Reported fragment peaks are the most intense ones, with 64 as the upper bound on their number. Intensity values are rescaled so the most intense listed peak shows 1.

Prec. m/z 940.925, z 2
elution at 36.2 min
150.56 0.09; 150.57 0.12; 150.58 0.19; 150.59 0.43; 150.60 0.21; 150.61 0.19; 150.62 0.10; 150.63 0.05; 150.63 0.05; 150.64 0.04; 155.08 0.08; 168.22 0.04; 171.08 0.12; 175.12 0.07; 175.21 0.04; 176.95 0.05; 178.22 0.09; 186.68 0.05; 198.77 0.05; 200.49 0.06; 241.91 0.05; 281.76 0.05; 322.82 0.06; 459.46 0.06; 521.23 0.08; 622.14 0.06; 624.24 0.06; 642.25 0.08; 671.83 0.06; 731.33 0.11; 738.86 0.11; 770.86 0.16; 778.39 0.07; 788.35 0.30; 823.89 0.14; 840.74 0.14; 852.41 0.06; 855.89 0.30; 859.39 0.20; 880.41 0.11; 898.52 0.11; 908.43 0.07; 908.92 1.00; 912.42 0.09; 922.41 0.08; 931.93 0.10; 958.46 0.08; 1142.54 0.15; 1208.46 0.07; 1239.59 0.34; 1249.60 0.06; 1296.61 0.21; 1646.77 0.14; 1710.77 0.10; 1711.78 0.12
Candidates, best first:
1. GP[+15.9949]P[+15.9949]GPM[+15.9949]GPP[+15.9949]GLAGP[+15.9949]P[+15.9949]GESGR 0.50
2. GP[+15.9949]P[+15.9949]GP[+15.9949]MGPP[+15.9949]GLAGP[+15.9949]P[+15.9949]GESGR 0.25
Positional isomers that this scan does not fully resolve.
Matched peaks for the leading candidate: b_2 (171.08), y_1 (175.12), b_6-CH4SO (521.23), b_7-H2O (624.24), b_7 (642.25), y_7 (731.33), y_16-CH4SO^2+ (738.86), y_16^2+ (770.86), y_8 (788.35), y_18-CH4SO^2+ (823.89), y_18^2+ (855.89), y_9 (859.39), y_19-CH4SO^2+ (880.41), parent-CH4SO^2+ (908.92), y_19^2+ (912.42), b_11-CH4SO (958.46), y_12 (1142.54), y_13 (1239.59), y_14 (1296.61), y_18-CH4SO (1646.77), y_18 (1710.77), y_18 isotope (1711.78)

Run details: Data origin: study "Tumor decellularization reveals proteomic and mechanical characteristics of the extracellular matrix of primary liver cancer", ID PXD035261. Organism of origin: Homo sapiens. The study characterizes the extracellular matrix of primary liver cancers (hepatocellular carcinoma and cholangiocarcinoma) by decellularizing tumor and adjacent liver tissue and profiling the matrix proteome, alongside mechanical testing. Tumor and adjacent non-tumor matrix scaffolds from patients were analyzed by label-free proteomics, some with repeat injections. The enzyme used for digestion was trypsin. The measurements used Orbitrap Fusion Lumos as the mass spectrometer and HCD for fragmentation.